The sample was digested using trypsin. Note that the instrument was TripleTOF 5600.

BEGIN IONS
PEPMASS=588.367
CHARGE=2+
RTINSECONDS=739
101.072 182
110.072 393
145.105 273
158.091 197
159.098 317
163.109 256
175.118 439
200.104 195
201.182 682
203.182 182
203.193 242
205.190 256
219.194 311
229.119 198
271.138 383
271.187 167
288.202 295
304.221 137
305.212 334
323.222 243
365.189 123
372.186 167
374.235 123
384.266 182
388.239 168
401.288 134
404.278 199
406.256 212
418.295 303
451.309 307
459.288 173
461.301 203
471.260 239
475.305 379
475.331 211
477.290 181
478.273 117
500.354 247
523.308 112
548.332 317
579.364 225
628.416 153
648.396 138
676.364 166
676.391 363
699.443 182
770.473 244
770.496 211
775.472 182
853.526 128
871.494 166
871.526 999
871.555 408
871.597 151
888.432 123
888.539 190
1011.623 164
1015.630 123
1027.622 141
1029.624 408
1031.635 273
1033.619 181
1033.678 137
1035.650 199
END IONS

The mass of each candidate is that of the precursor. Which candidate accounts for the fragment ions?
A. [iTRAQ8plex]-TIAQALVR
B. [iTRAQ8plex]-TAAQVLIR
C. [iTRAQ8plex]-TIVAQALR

[iTRAQ8plex]-TAAQVLIR, labeled B.

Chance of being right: 99%
Ions assigned: 101.072 Q immonium; 158.091 y1-NH3; 175.118 y1; 271.138 internal AAQ; 288.202 y2; 305.212 whole tag; 384.266 y3-NH3; 401.288 y3; 406.256 b1; 459.288 b2-H2O; 477.290 b2; 500.354 y4; 548.332 b3; 579.364 precursor-H2O²⁺; 628.416 y5; 648.396 a4; 676.391 b4; 699.443 y6; 770.496 y7; 775.472 b5; 871.526 b6-NH3; 888.539 b6